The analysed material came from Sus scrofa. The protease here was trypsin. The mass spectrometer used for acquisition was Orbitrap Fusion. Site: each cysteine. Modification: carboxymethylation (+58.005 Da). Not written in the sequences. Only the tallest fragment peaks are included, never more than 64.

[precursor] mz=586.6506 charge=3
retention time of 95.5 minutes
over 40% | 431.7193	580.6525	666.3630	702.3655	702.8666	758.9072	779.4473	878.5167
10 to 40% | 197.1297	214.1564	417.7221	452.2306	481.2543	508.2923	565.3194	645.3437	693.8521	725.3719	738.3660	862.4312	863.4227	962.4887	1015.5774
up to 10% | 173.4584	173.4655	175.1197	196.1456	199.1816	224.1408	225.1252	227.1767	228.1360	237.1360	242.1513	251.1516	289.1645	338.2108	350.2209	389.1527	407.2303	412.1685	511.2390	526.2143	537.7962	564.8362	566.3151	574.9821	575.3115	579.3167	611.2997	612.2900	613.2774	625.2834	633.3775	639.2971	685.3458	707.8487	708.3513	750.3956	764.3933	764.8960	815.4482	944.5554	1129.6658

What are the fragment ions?
175.1197 -> y(1)+; 289.1645 -> y(2)+; 452.2306 -> y(3)+; 565.3194 -> y(4)+; 666.3630 -> y(5)+; 779.4473 -> y(6)+; 878.5167 -> y(7)+; 1015.5774 -> y(8)+; 508.2923 -> y(8)++; 564.8362 -> y(9)++; 645.3437 -> y(10)++; 702.3655 -> y(11)++; 758.9072 -> y(12)++; 815.4482 -> y(13)++; 242.1513 -> b(2)+; 693.8521 -> y(11)-NH3++; 750.3956 -> y(12)-NH3++; 224.1408 -> b(2)-H2O+; 225.1252 -> b(2)-NH3+; 338.2108 -> b(3)-NH3+; 612.2900 -> b(5)-H2O+; 725.3719 -> b(6)-H2O+; 862.4312 -> b(7)-H2O+; 863.4227 -> b(7)-NH3+; 431.7193 -> b(7)-H2O++; 962.4887 -> b(8)-NH3+; 481.2543 -> b(8)-H2O++; 537.7962 -> b(9)-H2O++; 214.1564 -> a(2)+; 580.6525 -> precursor-H2O+++; 199.1816 -> LL-CO internal; 227.1767 -> LL internal; 228.1360 -> LN internal; 237.1360 -> HV internal; 251.1516 -> LH internal; 350.2209 -> LHV internal; 389.1527 -> LNC internal; 412.1685 -> CLH internal; 511.2390 -> CLHV internal; 526.2143 -> NCLH internal; 702.8666 -> y(11)++ isotope

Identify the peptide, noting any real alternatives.
QLLNCLHVITLYNR
Posterior probability: 99%

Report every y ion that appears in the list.
y1, y2, y3, y4, y5, y6, y7, y8, y9, y10, y11, y12 and y13.